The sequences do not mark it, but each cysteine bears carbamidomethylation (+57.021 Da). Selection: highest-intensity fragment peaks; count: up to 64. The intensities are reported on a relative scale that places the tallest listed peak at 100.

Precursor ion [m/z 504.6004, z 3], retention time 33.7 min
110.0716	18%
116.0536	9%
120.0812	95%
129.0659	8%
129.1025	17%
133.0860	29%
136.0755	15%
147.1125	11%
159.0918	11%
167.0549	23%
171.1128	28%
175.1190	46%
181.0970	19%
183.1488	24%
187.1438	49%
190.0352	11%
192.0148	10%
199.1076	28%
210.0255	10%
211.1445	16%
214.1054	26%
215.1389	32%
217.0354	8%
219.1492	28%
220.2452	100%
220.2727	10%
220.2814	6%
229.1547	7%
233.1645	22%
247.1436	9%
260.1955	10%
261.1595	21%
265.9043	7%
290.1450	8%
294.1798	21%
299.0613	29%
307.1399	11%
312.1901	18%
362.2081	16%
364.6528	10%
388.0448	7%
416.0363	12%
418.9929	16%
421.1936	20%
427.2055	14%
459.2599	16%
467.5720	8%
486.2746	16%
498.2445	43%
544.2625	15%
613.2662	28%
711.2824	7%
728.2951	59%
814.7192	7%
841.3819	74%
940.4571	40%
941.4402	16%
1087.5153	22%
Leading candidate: LPTLFVLDDAHDR (0.99)
Chemical formula: C68H106N18O21
Theoretical neutral mass: 1510.7780 Da
Intensity explained: 67%
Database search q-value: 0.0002
Measured neutral mass: 1510.779 Da
Ions assigned: {"imm. H": 110.0716, "imm. F": 120.0812, "internal PT-CO": 171.1128, "y1": 175.1190, "internal PT-H2O": 181.0970, "a2": 183.1488, "internal TL-CO": 187.1438, "internal PT": 199.1076, "b2": 211.1445, "y3++": 214.1054, "internal TL": 215.1389, "internal FV-CO": 219.1492, "internal LF-CO": 233.1645, "internal FV": 247.1436, "internal LF": 261.1595, "y2": 290.1450, "b3-H2O": 294.1798, "y5++": 307.1399, "b3": 312.1901, "internal TLF": 362.2081, "y6++": 364.6528, "y7++": 421.1936, "y3": 427.2055, "internal PTLF": 459.2599, "y4": 498.2445, "y9++": 544.2625, "y5": 613.2662, "y6": 728.2951, "y7": 841.3819, "y8": 940.4571, "y9": 1087.5153}

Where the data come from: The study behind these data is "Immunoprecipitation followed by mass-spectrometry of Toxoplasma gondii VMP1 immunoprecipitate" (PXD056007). Sample from Toxoplasma gondii RH. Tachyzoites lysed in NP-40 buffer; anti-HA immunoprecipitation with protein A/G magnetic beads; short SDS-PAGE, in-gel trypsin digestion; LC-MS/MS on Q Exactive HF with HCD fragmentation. Sample conditions: strain: RH TIR1; material: tachyzoites grown in human foreskin fibroblasts; genotype: parental (RHTIR1); treatment: no auxin (IAA); time: 48 h post-infection; extract: anti-HA immunoprecipitate. The proteins underwent trypsin digestion. The mass spectrometer used was Q Exactive HF, with HCD as the fragmentation method.